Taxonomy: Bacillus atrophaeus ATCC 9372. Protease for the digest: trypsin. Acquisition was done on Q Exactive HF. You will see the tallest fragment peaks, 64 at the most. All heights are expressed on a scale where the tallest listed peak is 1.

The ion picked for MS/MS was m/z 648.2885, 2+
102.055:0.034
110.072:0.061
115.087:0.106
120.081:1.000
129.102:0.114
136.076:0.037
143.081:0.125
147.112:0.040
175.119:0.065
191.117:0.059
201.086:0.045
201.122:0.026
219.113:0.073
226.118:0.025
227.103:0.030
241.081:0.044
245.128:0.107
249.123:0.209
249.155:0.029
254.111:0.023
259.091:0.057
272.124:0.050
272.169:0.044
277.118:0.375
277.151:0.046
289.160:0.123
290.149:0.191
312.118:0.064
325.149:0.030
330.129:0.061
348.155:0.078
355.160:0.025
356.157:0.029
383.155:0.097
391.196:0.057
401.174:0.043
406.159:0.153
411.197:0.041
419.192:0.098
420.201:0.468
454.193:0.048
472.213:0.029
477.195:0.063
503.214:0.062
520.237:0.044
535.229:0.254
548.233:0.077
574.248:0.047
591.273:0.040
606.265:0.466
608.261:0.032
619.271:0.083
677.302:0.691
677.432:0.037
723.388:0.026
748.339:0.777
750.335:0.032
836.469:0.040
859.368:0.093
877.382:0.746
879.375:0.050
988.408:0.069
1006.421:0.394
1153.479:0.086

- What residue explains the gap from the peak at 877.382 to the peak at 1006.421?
  The two peaks differ by 129.039; this matches glutamate (E), residue mass 129.043.

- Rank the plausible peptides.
  1. AAFEEAAADMGGR	high, 99%

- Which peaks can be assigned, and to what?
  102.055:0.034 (Imm-E)
110.072:0.061 (unassigned)
115.087:0.106 (a(2))
120.081:1.000 (Imm-F)
129.102:0.114 (unassigned)
136.076:0.037 (unassigned)
143.081:0.125 (b(2))
147.112:0.040 (unassigned)
175.119:0.065 (y(1))
191.117:0.059 (AF-CO internal)
201.086:0.045 (EA internal)
201.122:0.026 (unassigned)
219.113:0.073 (AF internal)
226.118:0.025 (unassigned)
227.103:0.030 (unassigned)
241.081:0.044 (EE-H2O internal)
245.128:0.107 (unassigned)
249.123:0.209 (FE-CO internal)
249.155:0.029 (unassigned)
254.111:0.023 (EAA-H2O internal)
259.091:0.057 (EE internal)
272.124:0.050 (EAA internal)
272.169:0.044 (unassigned)
277.118:0.375 (FE internal)
277.151:0.046 (unassigned)
289.160:0.123 (y(3))
290.149:0.191 (b(3))
312.118:0.064 (EEA-H2O internal)
325.149:0.030 (unassigned)
330.129:0.061 (EEA internal)
348.155:0.078 (AFE internal)
355.160:0.025 (unassigned)
356.157:0.029 (unassigned)
383.155:0.097 (unassigned)
391.196:0.057 (a(4))
401.174:0.043 (unassigned)
406.159:0.153 (FEE internal)
411.197:0.041 (unassigned)
419.192:0.098 (b(4))
420.201:0.468 (y(4))
454.193:0.048 (unassigned)
472.213:0.029 (unassigned)
477.195:0.063 (AFEE internal)
503.214:0.062 (unassigned)
520.237:0.044 (a(5))
535.229:0.254 (y(5))
548.233:0.077 (b(5))
574.248:0.047 (unassigned)
591.273:0.040 (a(6))
606.265:0.466 (y(6))
608.261:0.032 (unassigned)
619.271:0.083 (b(6))
677.302:0.691 (y(7))
677.432:0.037 (unassigned)
723.388:0.026 (unassigned)
748.339:0.777 (y(8))
750.335:0.032 (unassigned)
836.469:0.040 (unassigned)
859.368:0.093 (y(9)-H2O)
877.382:0.746 (y(9))
879.375:0.050 (unassigned)
988.408:0.069 (y(10)-H2O)
1006.421:0.394 (y(10))
1153.479:0.086 (unassigned)

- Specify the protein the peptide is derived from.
  Deacylase (BATR1942_10265, A0ABM5LYL4), residues 265 to 277.

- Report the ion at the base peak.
  It is Imm-F at m/z 120.081: the immonium ion of phenylalanine.

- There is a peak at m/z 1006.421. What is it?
  For m/z 1006.421, the assignment is y(10): the last 10 residues (EEAAADMGGR), charge 1+.

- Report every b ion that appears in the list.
  b2, b3, b4, b5 and b6.